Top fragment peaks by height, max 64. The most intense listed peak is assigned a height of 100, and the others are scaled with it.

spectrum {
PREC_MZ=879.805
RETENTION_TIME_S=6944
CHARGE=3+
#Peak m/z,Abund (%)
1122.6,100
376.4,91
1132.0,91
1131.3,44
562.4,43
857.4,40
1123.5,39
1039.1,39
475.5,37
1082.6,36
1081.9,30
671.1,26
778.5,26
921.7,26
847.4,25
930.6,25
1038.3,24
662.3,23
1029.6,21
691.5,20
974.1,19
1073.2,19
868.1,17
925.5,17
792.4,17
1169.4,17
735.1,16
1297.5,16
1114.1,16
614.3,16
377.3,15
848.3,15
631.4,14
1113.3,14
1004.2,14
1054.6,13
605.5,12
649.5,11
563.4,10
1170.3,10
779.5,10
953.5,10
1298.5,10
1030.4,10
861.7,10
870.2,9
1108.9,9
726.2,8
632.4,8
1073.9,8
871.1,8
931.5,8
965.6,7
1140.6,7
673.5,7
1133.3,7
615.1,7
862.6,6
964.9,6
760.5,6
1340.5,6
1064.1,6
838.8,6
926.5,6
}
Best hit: K(tmt)SSVPAEEGLIQDEFSESVK(tmt) (confidence 95%)
Elemental formula: C110[13C]8H191N25[15N]2O40; Intensity explained: 64%; Bond coverage: 11 of 19; Species: Mus musculus; Order not fixed by the main ion series: S2-V4, P5-I11
Interpreted peaks: 376.4 -> y1+, 377.3 -> y1+ 13C, 475.5 -> y2+, 562.4 -> y3+, 563.4 -> y3+ 13C, 605.5 -> b10-H2O++, 614.3 -> b10++ or b4-NH3+, 631.4 -> b4+, 649.5 -> y9++, 671.1 -> b11++, 673.5 -> y4-H2O+, 691.5 -> y4+, 735.1 -> b12++, 760.5 -> y5-H2O+, 778.5 -> y5+, 779.5 -> y5+ 13C, 792.4 -> b13++, 857.4 -> b14++, 921.7 -> b15-H2O++, 925.5 -> y6+, 926.5 -> y6+ 13C, 930.6 -> b15++, 974.1 -> b16++, 1004.2 -> y16++, 1029.6 -> b17-H2O++ or a8+, 1054.6 -> y7+, 1073.2 -> b18-H2O++, 1122.6 -> b19-H2O++, 1132.0 -> b19++, 1140.6 -> y19++, 1169.4 -> y8+, 1170.3 -> y8+ 13C, 1297.5 -> y9+, 1298.5 -> y9+ 13C

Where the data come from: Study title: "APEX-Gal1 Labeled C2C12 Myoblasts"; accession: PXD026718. The sample material stems from Mus musculus. Sample conditions: strain: C2C12; material: myoblast cells; treatment: APEX-galectin-1 proximity labeling; extract: streptavidin enrichment of biotinylated proteins. Peptides were generated by digestion with trypsin. Peptides were fragmented with CID and the spectra were recorded on Orbitrap Fusion. Expect fragment mass errors of up to 0.5 m/z.